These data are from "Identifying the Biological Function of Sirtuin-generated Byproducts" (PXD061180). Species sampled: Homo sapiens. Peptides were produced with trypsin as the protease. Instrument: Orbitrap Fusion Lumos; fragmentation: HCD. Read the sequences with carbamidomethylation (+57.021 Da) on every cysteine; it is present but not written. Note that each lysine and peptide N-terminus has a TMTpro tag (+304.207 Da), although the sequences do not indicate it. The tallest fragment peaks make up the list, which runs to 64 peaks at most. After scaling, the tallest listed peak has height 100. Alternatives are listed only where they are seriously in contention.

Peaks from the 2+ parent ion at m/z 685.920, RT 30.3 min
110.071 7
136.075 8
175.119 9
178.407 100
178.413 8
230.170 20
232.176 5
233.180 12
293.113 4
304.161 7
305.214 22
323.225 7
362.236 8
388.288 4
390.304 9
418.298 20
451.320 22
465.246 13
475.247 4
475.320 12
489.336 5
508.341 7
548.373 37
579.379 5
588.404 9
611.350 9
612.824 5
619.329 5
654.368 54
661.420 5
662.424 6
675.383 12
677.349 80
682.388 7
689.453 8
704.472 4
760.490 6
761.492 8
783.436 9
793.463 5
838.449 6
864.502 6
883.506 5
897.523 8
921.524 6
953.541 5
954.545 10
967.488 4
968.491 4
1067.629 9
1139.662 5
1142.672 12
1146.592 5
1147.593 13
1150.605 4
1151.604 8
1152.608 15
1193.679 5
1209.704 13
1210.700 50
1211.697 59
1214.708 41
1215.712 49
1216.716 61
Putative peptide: LATAMAGK (0.90) or GLLTACK (0.05)
Another sequence also explains some of the peaks.
PTMs: only the fixed ones | Calculated mass: 1369.8249 Da | Bonds covered: 6 of 7 | Protein match: Protein SDA1 homolog (SDAD1, Q9NVU7) | Position in protein: 614-621 | Taxon: Homo sapiens | Precursor neutral mass: 1369.825 Da | Residues the ladder does not order: T3-A4
Annotation (top candidate): 451.320 y1+, 508.341 y2+, 579.379 y3+, 953.541 y7+, 418.298 b1+, 489.336 b2+, 661.420 b4+, 390.304 a1+, 305.214 intact tag